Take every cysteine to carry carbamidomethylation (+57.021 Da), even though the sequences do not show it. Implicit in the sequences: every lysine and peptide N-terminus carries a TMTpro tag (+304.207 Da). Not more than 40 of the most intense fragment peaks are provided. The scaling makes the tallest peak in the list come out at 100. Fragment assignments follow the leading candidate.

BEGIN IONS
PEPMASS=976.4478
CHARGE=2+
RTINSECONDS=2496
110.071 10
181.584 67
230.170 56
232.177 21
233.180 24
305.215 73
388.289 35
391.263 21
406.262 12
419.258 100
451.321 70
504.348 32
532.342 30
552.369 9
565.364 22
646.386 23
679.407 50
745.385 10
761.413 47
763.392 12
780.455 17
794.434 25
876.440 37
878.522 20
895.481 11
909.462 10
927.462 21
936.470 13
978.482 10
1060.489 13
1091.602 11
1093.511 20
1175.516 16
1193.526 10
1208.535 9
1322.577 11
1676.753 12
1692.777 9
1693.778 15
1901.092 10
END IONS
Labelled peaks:
- y1, 451.32
- y2, 565.36
- y3, 679.41
- y4, 794.43
- y5, 909.46
- b1, 419.26
- b2, 532.34
- b3, 646.39
- b4, 761.41
- b5, 876.44
- y6-H3PO4, 978.48
- y7-H3PO4, 1093.51
- y8-H3PO4, 1208.54
- y9-H3PO4, 1322.58
- b7-H3PO4, 1060.49
- b8-H3PO4, 1175.52
- a1, 391.26
- a2, 504.35
- precursor-H3PO4++, 927.46
- cleaved tag, 305.22
Peptide call: NINDDS(ph)DDNNK (prob. 99%)
Formula: C63[13C]14H125N18[15N]4O34P | Monoisotopic mass: 1950.8817 Da | Cleavages seen: 10 of 10 | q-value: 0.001 | Source protein: MATH and LRR domain-containing protein PFE0570w (PFE0570w, Q8I3Z1) | Residues: 5993-6003 | Organism: Plasmodium falciparum | Measured neutral mass: 1950.881 Da | Stretches of unproven order: none

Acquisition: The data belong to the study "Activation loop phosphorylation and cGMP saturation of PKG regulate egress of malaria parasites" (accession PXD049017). Organism: Plasmodium falciparum 3D7. Sample details: strain: 3D7; material: schizonts; treatment: compound 2 for 2 h then washout for 15 min; extract: phosphopeptides (SMOAC TiO2 and Fe-NTA), high pH reversed-phase fraction; tmt mix: PKG-GFP control, pkg T695A and pkg T695E lines (rapamycin treated), 3 biological x 2 technical replicates; fraction: 4. The protein sample was treated with trypsin for digestion. For these measurements the instrument was Orbitrap Eclipse and fragmentation was done by HCD.